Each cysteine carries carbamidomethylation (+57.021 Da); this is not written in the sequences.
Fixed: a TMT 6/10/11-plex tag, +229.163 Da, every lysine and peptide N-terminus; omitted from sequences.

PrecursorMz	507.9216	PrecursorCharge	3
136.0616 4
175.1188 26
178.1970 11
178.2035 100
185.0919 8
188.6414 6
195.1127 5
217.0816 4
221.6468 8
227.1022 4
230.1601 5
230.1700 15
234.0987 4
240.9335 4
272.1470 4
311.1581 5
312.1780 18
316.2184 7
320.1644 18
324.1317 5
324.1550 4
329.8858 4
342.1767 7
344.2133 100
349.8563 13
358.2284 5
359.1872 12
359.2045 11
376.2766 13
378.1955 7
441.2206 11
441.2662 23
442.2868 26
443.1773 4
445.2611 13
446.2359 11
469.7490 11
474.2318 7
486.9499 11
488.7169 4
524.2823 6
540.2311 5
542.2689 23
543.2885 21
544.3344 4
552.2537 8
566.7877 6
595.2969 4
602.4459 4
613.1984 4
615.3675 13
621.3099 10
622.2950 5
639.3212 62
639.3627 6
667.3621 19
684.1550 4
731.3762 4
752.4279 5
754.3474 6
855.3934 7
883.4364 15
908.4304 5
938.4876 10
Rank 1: NPPETDPTEHR
Probability correct: 0.99
Also possible: none close
Modified residues: only the fixed ones; Molecular formula: C61[13C]4H101N18[15N]O23; Theoretical neutral mass: 1520.7422 Da; Precursor mass error: +0.5 ppm; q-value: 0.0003; From protein: Carboxylic ester hydrolase (Ces1b, D3Z5G7); Neutral mass: 1520.743 Da
Annotated peaks: 175.1188 is y1, 195.1127 is int PP, 217.0816 is int TD, 227.1022 is int PE, 230.1700 is cleaved tag, 311.1581 is y5-H2O^2, 312.1780 is y2, 316.2184 is a1, 320.1644 is y5^2, 324.1550 is int PPE, 344.2133 is b1, 441.2206 is y3, 441.2662 is b2, 443.1773 is int PETD, 540.2311 is int PPETD, 542.2689 is y4, 621.3099 is y5-H2O, 622.2950 is y5-NH3, 639.3212 is y5, 639.3627 is a4, 667.3621 is b4, 754.3474 is y6, 855.3934 is y7, 883.4364 is b6

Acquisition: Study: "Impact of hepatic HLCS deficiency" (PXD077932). Sample origin: Mus musculus. Sample details: run type: fraction series; material: liver; genotype: Hlcs floxed; time: 24 h fasted; tmt mix: eGFP-injected control and iCre-injected Hlcs liver knockout; fraction: 18. The protease here was trypsin. For these measurements the instrument was Orbitrap Fusion Lumos and fragmentation was done by HCD.